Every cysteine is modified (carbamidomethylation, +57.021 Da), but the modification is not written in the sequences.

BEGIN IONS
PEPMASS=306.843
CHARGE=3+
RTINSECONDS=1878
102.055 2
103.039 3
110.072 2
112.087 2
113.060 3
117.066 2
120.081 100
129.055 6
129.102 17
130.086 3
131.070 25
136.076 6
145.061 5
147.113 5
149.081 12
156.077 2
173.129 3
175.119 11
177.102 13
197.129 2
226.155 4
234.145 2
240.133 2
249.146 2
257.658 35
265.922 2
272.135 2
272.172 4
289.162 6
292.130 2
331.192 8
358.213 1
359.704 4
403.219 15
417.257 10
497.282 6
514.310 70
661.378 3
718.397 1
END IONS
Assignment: ISGFPKNR
Chance of being right: 98%
Next best: none close
PTMs: none; Monoisotopic mass: 917.5083 Da; Explained intensity: 73%; Cleavages seen: 7 of 7; Residues whose order the peaks leave open: none
Fragment matches:
  112.087 Imm-R-NH3
  117.066 int. SG-CO
  120.081 Imm-F
  145.061 int. SG
  173.129 a2
  175.119 y1
  226.155 int. PK
  240.133 b3-H2O
  249.146 y4-NH3++
  257.658 y4++
  272.135 y2-NH3
  289.162 y2
  292.130 int. SGF
  331.192 y5++
  359.704 y6++
  403.219 y7++
  417.257 y3
  497.282 y4-NH3
  514.310 y4
  661.378 y5
  718.397 y6

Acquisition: Source organism: Homo sapiens. Sample conditions: material: cells; extract: streptavidin-enriched probe-labelled cysteine peptides; method: light/heavy isotopic azido-biotin labelling, quantification. Digestion enzyme: trypsin. Fragmentation was carried out by HCD.